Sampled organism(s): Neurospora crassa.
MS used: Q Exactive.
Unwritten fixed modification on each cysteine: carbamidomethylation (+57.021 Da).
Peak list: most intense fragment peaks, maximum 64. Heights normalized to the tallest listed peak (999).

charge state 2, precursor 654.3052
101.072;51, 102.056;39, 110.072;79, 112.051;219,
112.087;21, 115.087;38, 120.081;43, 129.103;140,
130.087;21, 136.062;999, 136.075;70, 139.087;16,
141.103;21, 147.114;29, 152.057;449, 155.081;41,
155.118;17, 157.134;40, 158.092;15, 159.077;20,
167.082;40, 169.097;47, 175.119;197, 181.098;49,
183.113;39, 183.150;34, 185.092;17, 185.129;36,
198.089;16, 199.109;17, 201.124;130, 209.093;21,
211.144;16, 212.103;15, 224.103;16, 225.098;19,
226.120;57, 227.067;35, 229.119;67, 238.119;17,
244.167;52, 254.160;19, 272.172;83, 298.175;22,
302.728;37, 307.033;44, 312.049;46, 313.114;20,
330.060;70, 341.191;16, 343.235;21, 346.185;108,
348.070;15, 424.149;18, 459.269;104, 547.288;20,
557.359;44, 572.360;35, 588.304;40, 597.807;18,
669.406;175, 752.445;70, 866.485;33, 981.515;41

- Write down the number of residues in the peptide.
  The peptide has 11 residues.

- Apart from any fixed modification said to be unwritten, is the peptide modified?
  Yes. What should be reported: phosphorylation on T5.

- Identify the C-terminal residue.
  R, arginine.

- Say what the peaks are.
  175.119 → y1 +R
346.185 → y3 +GN
459.269 → y4 +L
669.406 → y6 +PI
229.119 → b2 +VE
158.092 → y1-NH3
752.445 → y7-H3PO4
866.485 → y8-H3PO4
981.515 → y9-H3PO4
201.124 → a2
102.056 → imm(E)
112.087 → imm(R-NH3)

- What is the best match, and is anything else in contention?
  VEDNT(ph)PILGNR
Posterior probability: 99%
Lower-ranked matches: none

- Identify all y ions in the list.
  y1, y3, y4 and y6.

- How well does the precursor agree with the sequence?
  Calc. m/z 654.3032, error +3.1 ppm.

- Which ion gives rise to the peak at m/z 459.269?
  At m/z 459.269: y4, corresponding to the last 4 residues (LGNR), charge 1+.